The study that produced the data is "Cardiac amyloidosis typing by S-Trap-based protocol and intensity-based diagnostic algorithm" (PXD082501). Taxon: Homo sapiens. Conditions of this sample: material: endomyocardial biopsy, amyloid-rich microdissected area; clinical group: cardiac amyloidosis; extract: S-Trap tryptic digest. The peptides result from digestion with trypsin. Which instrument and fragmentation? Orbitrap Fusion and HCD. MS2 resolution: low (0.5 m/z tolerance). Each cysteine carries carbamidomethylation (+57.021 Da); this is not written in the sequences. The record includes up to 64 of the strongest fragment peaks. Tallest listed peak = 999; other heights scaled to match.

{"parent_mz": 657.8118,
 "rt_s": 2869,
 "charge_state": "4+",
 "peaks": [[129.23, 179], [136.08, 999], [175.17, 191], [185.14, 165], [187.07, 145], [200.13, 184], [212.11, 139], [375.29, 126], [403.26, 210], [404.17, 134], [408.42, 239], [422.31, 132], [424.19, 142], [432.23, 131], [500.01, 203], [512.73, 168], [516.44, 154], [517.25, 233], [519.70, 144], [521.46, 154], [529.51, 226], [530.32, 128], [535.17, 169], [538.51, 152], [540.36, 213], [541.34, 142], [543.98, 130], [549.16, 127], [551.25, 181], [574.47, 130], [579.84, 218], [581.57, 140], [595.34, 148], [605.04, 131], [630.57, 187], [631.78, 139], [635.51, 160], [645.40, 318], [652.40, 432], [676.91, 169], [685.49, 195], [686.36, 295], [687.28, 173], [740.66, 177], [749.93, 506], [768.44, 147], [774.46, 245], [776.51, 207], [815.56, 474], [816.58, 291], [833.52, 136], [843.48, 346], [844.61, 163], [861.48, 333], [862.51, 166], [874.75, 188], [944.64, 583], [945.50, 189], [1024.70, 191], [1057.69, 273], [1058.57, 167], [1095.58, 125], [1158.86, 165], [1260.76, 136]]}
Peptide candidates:
  EPGHLEESYAQQTTLEYGYKER, probability 0.99
Theoretical neutral mass: 2627.2140 Da
Precursor mass error: +1.6 ppm
Explained intensity: 48%
From protein: Titin (TTN, Q8WZ42)
Position in protein: 719-740
Protein's organism: Homo sapiens
Order not shown by the fragments: E1-Q12, K20-E21
Peak labels: y1 175.17, y3 432.23, y4 595.34, y5 652.40, y6 815.56, y6++ 408.42, y7 944.64, y8 1057.69, y8++ 529.51, y9 1158.86, y10++ 630.57, b4-H2O 403.26, b5-H2O 516.44, b6-H2O 645.40, b7-H2O 774.46, b8-H2O 861.48, y5-NH3 or a6 635.51, b12++ or y11-H2O++ 685.49, b10-H2O or y18-H2O++ 1095.58, immonium Y 136.08, y6 isotope 816.58, b8-H2O isotope 862.51, y7 isotope 945.50, y8 isotope 1058.57